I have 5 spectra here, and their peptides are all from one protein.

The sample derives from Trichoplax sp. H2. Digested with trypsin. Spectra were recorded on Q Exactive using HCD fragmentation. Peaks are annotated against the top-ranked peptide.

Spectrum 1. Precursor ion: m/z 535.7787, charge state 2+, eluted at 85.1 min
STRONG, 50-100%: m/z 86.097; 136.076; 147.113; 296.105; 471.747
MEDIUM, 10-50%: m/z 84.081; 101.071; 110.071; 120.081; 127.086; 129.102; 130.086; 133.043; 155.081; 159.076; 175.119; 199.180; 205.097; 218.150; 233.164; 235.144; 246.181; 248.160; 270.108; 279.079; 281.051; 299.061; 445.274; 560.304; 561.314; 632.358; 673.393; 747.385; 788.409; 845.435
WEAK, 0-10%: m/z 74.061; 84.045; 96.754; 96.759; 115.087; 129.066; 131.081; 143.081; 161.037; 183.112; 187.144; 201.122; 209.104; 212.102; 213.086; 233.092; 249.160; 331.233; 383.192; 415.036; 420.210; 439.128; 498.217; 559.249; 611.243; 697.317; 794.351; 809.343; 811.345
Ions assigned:
ion	m/z
y1	147.113
y2	246.181
y4	445.274
y5	560.304
y6	673.393
y7	788.409
y8	845.435
y9²⁺	471.747
b2	129.066
b8	697.317
y1-H2O	129.102
y1-NH3	130.086
a2	101.071
GPG internal	212.102
PGD internal	270.108
PGDL internal	383.192
PGDLD internal	498.217
Q-NH3 immonium	84.045
K-NH3 immonium	84.081
L/I immonium	86.097
Assignment: AGPGDLDAQVK (confidence 99%)
Probably co-isolated: C(cam)YDATELAK (2+, m/z 535.75): y2 218.150, y3 331.233, b3 439.128, y6 632.358, y7 747.385

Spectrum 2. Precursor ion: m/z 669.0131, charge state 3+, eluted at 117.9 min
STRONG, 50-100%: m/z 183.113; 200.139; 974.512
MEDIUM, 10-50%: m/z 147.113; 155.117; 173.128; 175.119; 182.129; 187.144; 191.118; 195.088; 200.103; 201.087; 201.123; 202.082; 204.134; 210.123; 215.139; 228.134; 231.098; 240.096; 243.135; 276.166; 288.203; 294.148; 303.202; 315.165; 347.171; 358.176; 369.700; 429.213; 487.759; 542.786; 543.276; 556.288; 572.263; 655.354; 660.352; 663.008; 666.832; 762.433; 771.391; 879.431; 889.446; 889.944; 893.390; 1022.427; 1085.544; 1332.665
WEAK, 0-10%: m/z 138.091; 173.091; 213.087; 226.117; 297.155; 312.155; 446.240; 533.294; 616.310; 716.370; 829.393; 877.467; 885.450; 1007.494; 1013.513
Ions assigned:
ion	m/z
y1	147.113
y2	204.134
y3	303.202
y5	533.294
y7	762.433
y8	877.467
y9	974.512
y9²⁺	487.759
y11²⁺	616.310
y12	1332.665
y12²⁺	666.832
y13²⁺	716.370
y16²⁺	889.446
b2	228.134
b4	446.240
y10-NH3	1085.544
y10-H2O²⁺	542.786
y10-NH3²⁺	543.276
y14-H2O²⁺	771.391
b2-H2O	210.123
b3-NH3	358.176
b4-NH3	429.213
b5-H2O	556.288
b6-H2O	655.354
b8-H2O	885.450
b9-H2O	1013.513
a2	200.139
prec-H2O³⁺	663.008
VT-CO internal	173.128
VT-H2O internal	183.113
AQ internal	200.103
VT internal	201.123
PD internal	213.087
QP internal	226.117
TE internal	231.098
FAQ internal	347.171
y16²⁺+i	889.944
Assignment: QVFAQVTEQPDTKTEVGK (confidence 99%)

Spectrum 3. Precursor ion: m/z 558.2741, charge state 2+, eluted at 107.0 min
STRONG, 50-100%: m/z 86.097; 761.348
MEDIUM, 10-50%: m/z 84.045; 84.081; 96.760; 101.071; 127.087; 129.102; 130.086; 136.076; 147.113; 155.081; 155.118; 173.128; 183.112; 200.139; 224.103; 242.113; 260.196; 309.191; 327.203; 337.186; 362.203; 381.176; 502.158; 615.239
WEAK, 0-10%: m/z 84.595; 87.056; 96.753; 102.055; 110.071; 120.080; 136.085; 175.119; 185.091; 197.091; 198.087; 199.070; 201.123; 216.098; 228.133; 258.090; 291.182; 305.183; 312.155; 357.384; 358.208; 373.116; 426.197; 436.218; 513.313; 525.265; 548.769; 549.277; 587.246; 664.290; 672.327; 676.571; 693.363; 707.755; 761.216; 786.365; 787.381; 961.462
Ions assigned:
ion	m/z
y1	147.113
y2	260.196
y5	664.290
y6	761.348
y6²⁺	381.176
y8	961.462
b2	155.081
b3	242.113
y1-H2O	129.102
y1-NH3	130.086
b3-H2O	224.103
b4-H2O	337.186
a2	127.087
SI-CO internal	173.128
SI-H2O internal	183.112
PS internal	185.091
SI internal	201.123
PC(cam) internal	258.090
PC(cam)D internal	373.116
PC(cam)DE internal	502.158
PC(cam)DEI internal	615.239
E-H2O immonium	84.045
K-NH3 immonium	84.081
L/I immonium	86.097
E immonium	102.055
Assignment: GPSIPC(cam)DEIK (confidence 99%)

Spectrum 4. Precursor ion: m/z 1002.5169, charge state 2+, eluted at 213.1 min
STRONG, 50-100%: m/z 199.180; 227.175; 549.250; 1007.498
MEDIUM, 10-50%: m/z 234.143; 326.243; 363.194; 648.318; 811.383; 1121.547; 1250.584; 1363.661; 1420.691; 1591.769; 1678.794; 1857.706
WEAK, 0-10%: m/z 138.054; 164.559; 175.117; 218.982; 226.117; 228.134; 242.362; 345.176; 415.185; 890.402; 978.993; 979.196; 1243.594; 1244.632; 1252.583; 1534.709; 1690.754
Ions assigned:
ion	m/z
y2	234.143
y3	363.194
y5	549.250
y6	648.318
y7	811.383
y9	1007.498
y10	1121.547
y11	1250.584
y12	1363.661
y13	1420.691
y14	1534.709
y15	1591.769
y16	1678.794
b2	227.175
b3	326.243
y3-H2O	345.176
a2	199.180
VGEE internal	415.185
Assignment: IIVSGNGLENPVYVGEESK (confidence 99%)

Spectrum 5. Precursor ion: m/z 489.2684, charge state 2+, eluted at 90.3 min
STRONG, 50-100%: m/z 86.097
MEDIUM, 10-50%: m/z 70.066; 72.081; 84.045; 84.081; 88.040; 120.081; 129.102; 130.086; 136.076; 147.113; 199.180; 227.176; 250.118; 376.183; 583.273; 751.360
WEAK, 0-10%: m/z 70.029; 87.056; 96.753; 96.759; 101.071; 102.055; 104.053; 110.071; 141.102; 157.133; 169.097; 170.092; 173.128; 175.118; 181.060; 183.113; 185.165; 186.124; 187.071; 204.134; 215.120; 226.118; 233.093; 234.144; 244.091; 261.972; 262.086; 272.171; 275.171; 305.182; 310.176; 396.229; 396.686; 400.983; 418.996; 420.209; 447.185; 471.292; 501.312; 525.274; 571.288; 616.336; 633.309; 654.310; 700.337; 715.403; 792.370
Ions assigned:
ion	m/z
y1	147.113
y2	234.144
y3	305.182
y4	420.209
y5	583.273
y6	654.310
y7	751.360
y7²⁺	376.183
b2	227.176
y1-H2O	129.102
y1-NH3	130.086
a2	199.180
PA-CO internal	141.102
PA internal	169.097
DA internal	187.071
PAYD internal	447.185
P immonium	70.066
K-NH3 immonium	84.081
L/I immonium	86.097
D immonium	88.040
Y immonium	136.076
Assignment: ILPAYDASK (confidence 99%)

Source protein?
Calponin-homology (CH) domain-containing protein (TRIADDRAFT_62084, B3SCS9, Trichoplax adhaerens).